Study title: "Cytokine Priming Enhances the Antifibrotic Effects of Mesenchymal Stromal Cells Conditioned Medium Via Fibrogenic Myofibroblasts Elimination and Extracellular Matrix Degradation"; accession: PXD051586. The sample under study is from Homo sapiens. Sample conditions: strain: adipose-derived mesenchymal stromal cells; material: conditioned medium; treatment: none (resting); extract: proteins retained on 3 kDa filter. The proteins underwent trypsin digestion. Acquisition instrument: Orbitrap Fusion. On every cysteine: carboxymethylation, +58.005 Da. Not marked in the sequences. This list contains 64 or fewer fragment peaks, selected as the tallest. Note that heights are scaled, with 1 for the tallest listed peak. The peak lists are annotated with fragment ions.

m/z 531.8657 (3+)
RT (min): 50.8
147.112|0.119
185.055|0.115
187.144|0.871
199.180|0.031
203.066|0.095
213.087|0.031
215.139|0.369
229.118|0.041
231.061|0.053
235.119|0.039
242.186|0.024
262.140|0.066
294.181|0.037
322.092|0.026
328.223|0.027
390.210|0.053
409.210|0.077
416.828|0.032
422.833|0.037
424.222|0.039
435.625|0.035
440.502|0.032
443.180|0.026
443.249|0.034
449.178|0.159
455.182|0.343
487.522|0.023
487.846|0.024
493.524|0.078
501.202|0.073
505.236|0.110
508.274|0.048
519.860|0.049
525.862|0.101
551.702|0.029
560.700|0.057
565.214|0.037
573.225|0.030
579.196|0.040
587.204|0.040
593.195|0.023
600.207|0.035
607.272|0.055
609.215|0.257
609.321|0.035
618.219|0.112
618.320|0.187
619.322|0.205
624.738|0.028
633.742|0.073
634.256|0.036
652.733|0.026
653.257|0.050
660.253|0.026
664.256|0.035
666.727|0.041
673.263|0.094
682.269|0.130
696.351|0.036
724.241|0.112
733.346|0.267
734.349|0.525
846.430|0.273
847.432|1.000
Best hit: none found
Neutral mass: 1592.575 Da